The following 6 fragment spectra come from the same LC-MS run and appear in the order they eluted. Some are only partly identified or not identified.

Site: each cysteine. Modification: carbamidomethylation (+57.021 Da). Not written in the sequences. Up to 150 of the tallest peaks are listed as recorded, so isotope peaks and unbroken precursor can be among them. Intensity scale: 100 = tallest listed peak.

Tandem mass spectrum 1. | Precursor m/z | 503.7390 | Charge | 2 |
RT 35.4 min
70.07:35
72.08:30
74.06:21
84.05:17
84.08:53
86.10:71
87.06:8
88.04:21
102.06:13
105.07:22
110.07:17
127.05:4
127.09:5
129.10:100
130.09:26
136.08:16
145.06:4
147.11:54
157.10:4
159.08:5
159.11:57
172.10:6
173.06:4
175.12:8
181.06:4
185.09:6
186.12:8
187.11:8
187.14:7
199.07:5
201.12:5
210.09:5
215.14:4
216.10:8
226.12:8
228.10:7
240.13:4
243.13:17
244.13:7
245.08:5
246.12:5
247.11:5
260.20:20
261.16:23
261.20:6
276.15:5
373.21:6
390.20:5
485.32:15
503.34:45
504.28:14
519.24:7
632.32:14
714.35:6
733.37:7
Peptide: DGTTLEENK
Estimated probability: 0.90
Other candidates: DASTLEENK (prob. 0.10)
Share of listed intensity explained: 51%
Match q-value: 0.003
Order not fixed by the main ion series: D1-G2
Identified fragments, taking the likeliest candidate:
m/z 74.06: T immonium
m/z 84.05: E-H2O immonium
m/z 84.08: K-NH3 immonium
m/z 86.10: L/I immonium
m/z 87.06: N immonium
m/z 88.04: a1
m/z 102.06: E immonium
m/z 129.10: y1-H2O
m/z 130.09: y1-NH3
m/z 145.06: a2
m/z 147.11: y1
m/z 173.06: b2
m/z 261.16: y2
m/z 373.21: internal GTTL
m/z 390.20: y3
m/z 519.24: y4
m/z 632.32: y5
m/z 733.37: y6

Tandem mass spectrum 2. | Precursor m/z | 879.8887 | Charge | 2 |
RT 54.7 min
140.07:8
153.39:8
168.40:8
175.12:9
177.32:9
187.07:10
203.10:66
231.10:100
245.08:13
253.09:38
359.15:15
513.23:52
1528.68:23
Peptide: TEAGEDTKEEGVHDEL
Estimated probability: 0.60
Other candidates: something unlisted (prob. 0.40)
Identified fragments:
m/z 187.07: internal GE
m/z 203.10: a2
m/z 231.10: b2
m/z 245.08: internal ED
m/z 253.09: internal HD
m/z 359.15: b4
m/z 513.23: y4
m/z 1528.68: y14

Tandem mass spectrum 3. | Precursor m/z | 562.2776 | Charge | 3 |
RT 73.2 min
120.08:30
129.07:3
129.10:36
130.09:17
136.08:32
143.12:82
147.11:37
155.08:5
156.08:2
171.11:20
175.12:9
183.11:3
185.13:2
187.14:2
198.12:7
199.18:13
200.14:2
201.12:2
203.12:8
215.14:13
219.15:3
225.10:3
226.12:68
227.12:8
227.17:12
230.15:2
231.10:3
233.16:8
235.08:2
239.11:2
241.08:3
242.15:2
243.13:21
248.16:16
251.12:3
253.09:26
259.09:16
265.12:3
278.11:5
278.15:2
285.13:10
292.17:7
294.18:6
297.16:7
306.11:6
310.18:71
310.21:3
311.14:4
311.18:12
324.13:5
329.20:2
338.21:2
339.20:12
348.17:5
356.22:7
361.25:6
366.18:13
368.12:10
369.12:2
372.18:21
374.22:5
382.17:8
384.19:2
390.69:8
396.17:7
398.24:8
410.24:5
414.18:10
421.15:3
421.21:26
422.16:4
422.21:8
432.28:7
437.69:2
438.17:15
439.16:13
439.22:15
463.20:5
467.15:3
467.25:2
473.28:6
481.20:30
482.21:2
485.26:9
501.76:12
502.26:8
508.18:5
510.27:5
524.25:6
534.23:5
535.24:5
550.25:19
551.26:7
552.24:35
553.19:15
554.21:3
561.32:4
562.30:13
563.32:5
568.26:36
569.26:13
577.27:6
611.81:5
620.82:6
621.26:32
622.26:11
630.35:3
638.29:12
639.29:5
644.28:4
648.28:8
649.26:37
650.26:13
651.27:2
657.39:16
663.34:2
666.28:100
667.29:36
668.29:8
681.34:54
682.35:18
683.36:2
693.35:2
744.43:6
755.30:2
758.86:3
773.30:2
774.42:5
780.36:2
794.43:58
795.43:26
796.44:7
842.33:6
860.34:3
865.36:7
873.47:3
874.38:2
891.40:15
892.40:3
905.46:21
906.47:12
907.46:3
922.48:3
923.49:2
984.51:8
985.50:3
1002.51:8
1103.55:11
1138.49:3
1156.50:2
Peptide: IDHDANPQLIEEYK
Estimated probability: 0.99
Share of listed intensity explained: 69%
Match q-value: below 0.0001
Order not fixed by the main ion series: I1-H3
Identified fragments:
m/z 129.10: y1-H2O
m/z 130.09: y1-NH3
m/z 136.08: Y immonium
m/z 147.11: y1
m/z 198.12: internal PQ-CO
m/z 199.18: internal LI-CO
m/z 201.12: a2
m/z 215.14: internal IE-CO
m/z 225.10: internal DH-CO
m/z 226.12: internal PQ
m/z 227.12: internal PQ isotope
m/z 227.17: internal LI
m/z 231.10: internal EE-CO
m/z 241.08: internal EE-H2O
m/z 242.15: internal QL
m/z 243.13: internal IE
m/z 253.09: internal DH
m/z 259.09: internal EE
m/z 292.17: y2-H2O
m/z 310.18: y2
m/z 311.18: y2 isotope
m/z 324.13: internal HDA
m/z 338.21: internal LIE-H2O
m/z 339.20: internal PQL
m/z 348.17: b3-H2O
m/z 356.22: internal LIE
m/z 366.18: b3
m/z 368.12: internal DHD
m/z 372.18: internal IEE
m/z 382.17: b7²⁺
m/z 421.21: y3-H2O
m/z 422.16: internal EEY
m/z 422.21: y3-H2O isotope
m/z 437.69: b8-NH3²⁺
m/z 438.17: internal HDAN
m/z 439.22: y3
m/z 463.20: b4-H2O
m/z 481.20: b4
m/z 482.21: b4 isotope
m/z 485.26: internal LIEE
m/z 501.76: y8-NH3²⁺
m/z 502.26: y8-NH3²⁺ isotope
m/z 510.27: y8²⁺
m/z 524.25: a5
m/z 534.23: b5-H2O
m/z 535.24: internal IEEY
m/z 550.25: y4-H2O
m/z 551.26: y4-H2O isotope
m/z 552.24: b5
m/z 568.26: y4
m/z 569.26: y4 isotope
m/z 638.29: a6
m/z 639.29: a6 isotope
m/z 649.26: b6-NH3
m/z 650.26: b6-NH3 isotope
m/z 651.27: b6-NH3 2nd isotope
m/z 666.28: b6
m/z 667.29: b6 isotope
m/z 668.29: b6 2nd isotope
m/z 681.34: y5
m/z 682.35: y5 isotope
m/z 683.36: y5 2nd isotope
m/z 794.43: y6
m/z 795.43: y6 isotope
m/z 796.44: y6 2nd isotope
m/z 891.40: b8
m/z 892.40: b8 isotope
m/z 905.46: y7-NH3
m/z 906.47: y7-NH3 isotope
m/z 922.48: y7
m/z 923.49: y7 isotope
m/z 1002.51: y8-NH3
Looks chimeric with: GIEFHTEESPQAITK, 3+, precursor 562.95. Ions: b2 171.11, y2 248.16, y3 361.25, y4 432.28, y6 657.39, y7 744.43, y8 873.47, y10 1103.55

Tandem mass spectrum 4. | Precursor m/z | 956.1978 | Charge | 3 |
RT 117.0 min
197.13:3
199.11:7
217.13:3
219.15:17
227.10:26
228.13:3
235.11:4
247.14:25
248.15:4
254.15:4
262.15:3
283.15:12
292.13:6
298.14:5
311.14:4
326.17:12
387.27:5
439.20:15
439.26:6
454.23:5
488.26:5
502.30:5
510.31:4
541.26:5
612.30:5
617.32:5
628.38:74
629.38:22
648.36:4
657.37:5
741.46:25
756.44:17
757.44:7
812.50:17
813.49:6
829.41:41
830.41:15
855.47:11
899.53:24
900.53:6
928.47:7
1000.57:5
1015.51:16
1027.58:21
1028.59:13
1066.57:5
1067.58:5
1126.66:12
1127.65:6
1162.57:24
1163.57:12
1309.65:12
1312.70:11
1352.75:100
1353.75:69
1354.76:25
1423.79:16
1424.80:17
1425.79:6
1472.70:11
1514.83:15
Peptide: VFAGGKPVPFTAASLAPEVQSAIPSGLVR
Estimated probability: 0.90
Share of listed intensity explained: 71%
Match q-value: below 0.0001
Protein match: Glycine cleavage system P protein (LOC100777528, I1MXB1)
Location: 524-552
Order not fixed by the main ion series: V1-F2, A3-P7, P9-F10, T11-L15, P17-E18, P24-G26, L27-R29
Identified fragments:
m/z 197.13: internal PV
m/z 199.11: internal PE-CO
m/z 219.15: a2
m/z 227.10: internal PE
m/z 228.13: internal VQ
m/z 247.14: b2
m/z 248.15: b2 isotope
m/z 298.14: internal APE
m/z 326.17: internal PEV
m/z 387.27: y3
m/z 454.23: internal PEVQ
m/z 541.26: internal PEVQS
m/z 612.30: internal PEVQSA
m/z 628.38: y6
m/z 629.38: a7
m/z 657.37: b7
m/z 741.46: y7
m/z 756.44: b8
m/z 757.44: b8 isotope
m/z 812.50: y8
m/z 899.53: y9
m/z 900.53: y9 isotope
m/z 1000.57: b10
m/z 1027.58: y10
m/z 1028.59: y10 isotope
m/z 1126.66: y11
m/z 1127.65: y11 isotope
m/z 1312.70: b14-H2O
m/z 1352.75: y13
m/z 1353.75: y13 isotope
m/z 1354.76: y13 2nd isotope
m/z 1423.79: y14
m/z 1424.80: y14 isotope
m/z 1514.83: b16

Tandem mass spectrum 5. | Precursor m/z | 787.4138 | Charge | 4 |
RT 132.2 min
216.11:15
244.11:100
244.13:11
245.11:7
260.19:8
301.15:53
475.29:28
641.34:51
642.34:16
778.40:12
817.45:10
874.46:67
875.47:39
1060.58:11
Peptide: GFPHTNFPIALGHEGVGIIESVGDQVTNLK
Estimated probability: 0.60
Other candidates: something unlisted (prob. 0.40)
Identified fragments:
m/z 260.19: y2
m/z 475.29: y4
m/z 817.45: y7
m/z 874.46: y8
m/z 875.47: y8 isotope
m/z 1060.58: y10

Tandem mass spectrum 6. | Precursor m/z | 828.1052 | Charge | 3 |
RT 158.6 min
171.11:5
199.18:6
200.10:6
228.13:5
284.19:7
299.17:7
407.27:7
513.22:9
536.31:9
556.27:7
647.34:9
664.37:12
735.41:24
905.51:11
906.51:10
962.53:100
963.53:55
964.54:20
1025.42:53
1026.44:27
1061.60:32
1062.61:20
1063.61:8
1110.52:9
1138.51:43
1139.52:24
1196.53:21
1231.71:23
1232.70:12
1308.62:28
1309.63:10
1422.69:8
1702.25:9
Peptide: LQHGSDESGGGILGLVGGLAQEFLK
Estimated probability: 0.90
Share of listed intensity explained: 82%
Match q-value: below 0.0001
Protein match: Peptidase C14 caspase domain-containing protein (LOC100802658, I1MIC1)
Location: 273-297
Order not fixed by the main ion series: L1-G11, G18-L19, F23-K25
Identified fragments:
m/z 171.11: internal GI
m/z 200.10: internal AQ
m/z 228.13: internal GGI
m/z 284.19: internal GIL
m/z 299.17: internal GGLA
m/z 407.27: y3
m/z 513.22: b11²⁺
m/z 536.31: y4
m/z 647.34: y5-NH3
m/z 664.37: y5
m/z 735.41: y6
m/z 905.51: y8
m/z 906.51: y8 isotope
m/z 962.53: y9
m/z 963.53: y9 isotope
m/z 964.54: y9 2nd isotope
m/z 1025.42: b11
m/z 1061.60: y10
m/z 1062.61: y10 isotope
m/z 1063.61: y10 2nd isotope
m/z 1110.52: a12
m/z 1138.51: b12
m/z 1231.71: y12
m/z 1308.62: b14
m/z 1309.63: b14 isotope

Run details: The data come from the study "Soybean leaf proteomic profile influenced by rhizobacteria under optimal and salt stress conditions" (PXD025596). Sampled organism(s): Glycine max. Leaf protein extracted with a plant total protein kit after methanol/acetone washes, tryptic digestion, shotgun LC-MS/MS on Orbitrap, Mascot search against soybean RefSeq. Sample conditions: material: leaf; setting: growth chamber, vermiculite; time: 28 days after planting. The peptides come from proteins digested with trypsin. Instrument = Q Exactive HF.